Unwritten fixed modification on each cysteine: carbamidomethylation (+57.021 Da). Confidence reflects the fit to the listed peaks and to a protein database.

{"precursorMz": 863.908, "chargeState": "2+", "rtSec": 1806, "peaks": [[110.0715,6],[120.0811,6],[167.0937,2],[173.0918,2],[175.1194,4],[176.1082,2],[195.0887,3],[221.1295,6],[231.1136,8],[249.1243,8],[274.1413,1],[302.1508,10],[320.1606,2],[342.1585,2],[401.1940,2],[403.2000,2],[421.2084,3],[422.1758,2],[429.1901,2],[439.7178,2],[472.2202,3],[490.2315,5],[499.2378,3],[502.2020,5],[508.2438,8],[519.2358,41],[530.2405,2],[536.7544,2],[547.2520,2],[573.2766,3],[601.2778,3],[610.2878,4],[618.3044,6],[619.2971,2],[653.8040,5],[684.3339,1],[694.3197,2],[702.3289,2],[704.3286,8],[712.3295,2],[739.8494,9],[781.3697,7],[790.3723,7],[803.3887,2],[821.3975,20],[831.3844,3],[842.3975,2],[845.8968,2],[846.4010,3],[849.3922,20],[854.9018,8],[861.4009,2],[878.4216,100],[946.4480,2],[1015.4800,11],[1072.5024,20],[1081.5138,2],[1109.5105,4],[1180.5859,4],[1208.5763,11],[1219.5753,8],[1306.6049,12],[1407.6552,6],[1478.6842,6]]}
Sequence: FTATSFGHPYVPSCR, near certain, 99%
Elemental formula: C78H111N21O22S
Share of listed intensity explained: 93%
Bonds covered: 12 of 14
Measured neutral mass: 1725.801 Da
Peak identities:
110.0715	H immonium
120.0811	F immonium
167.0937	GH-CO internal
173.0918	TA internal
175.1194	y1
195.0887	GH internal
221.1295	a2
231.1136	b2-H2O
249.1243	b2
274.1413	TAT internal
302.1508	b3-H2O
320.1606	b3
342.1585	FGH internal
403.2000	b4-H2O
421.2084	b4
429.1901	SFGH internal
439.7178	y7++
490.2315	b5-H2O
499.2378	y8-H2O++
508.2438	b5
519.2358	y4
536.7544	y9++
601.2778	y5-NH3
610.2878	y10++
618.3044	y5
653.8040	y11++
684.3339	a7
694.3197	b7-H2O
704.3286	y12++
712.3295	b7
739.8494	y13++
781.3697	y6
790.3723	y14++
821.3975	a8
831.3844	b8-H2O
849.3922	b8
854.9018	p-H2O++
861.4009	y7-NH3
878.4216	y7
946.4480	b9
1015.4800	y8
1072.5024	y9
1081.5138	a10
1109.5105	b10
1180.5859	a11
1208.5763	b11
1219.5753	y10
1306.6049	y11
1407.6552	y12
1478.6842	y13

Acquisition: The material is from Homo sapiens. The enzyme used for digestion was trypsin. Fragmented using HCD.